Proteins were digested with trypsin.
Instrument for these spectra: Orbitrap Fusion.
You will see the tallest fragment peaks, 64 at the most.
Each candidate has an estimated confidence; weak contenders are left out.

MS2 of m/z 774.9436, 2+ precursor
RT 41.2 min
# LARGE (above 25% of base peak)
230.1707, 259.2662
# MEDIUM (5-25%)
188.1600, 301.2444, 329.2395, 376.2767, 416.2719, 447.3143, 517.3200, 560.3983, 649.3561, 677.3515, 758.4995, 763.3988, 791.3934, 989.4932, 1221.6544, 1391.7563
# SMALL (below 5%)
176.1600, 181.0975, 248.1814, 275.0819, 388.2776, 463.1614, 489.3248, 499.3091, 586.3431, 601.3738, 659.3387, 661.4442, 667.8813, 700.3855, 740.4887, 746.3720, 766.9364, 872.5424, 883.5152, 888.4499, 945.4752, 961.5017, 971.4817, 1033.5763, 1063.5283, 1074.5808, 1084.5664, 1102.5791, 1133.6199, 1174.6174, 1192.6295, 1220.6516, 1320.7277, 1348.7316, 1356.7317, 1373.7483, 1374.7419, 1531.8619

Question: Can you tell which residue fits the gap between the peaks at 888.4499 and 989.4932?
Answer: Difference 101.0433, in line with threonine (T) (residue mass 101.0477).

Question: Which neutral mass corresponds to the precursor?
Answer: From (m/z − 1.00728) × 2 we get 1547.873 Da.

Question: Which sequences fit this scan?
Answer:
  (+229.16)-VSTC(+57.02)NPTLAK(+229.16)	secure

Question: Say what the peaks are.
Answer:
y1: 376.28
y2: 447.31
y3: 560.40
y4: 661.44
y5: 758.50
y6: 872.54
y8: 1133.62
y9: 1220.65
b1: 329.24
b2: 416.27
b3: 517.32
b4: 677.35
b5: 791.39
b6: 888.45
b7: 989.49
b8: 1102.58
y5-H2O: 740.49
b3-H2O: 499.31
b4-H2O: 659.34
b7-H2O: 971.48
b8-H2O: 1084.57
a1: 301.24
a2: 388.28
a3: 489.32
a4: 649.36
a5: 763.40
a7: 961.50
a8: 1074.58
internal C(+57.02)N: 275.08
internal STC(+57.02)N: 463.16
intact tag: 230.17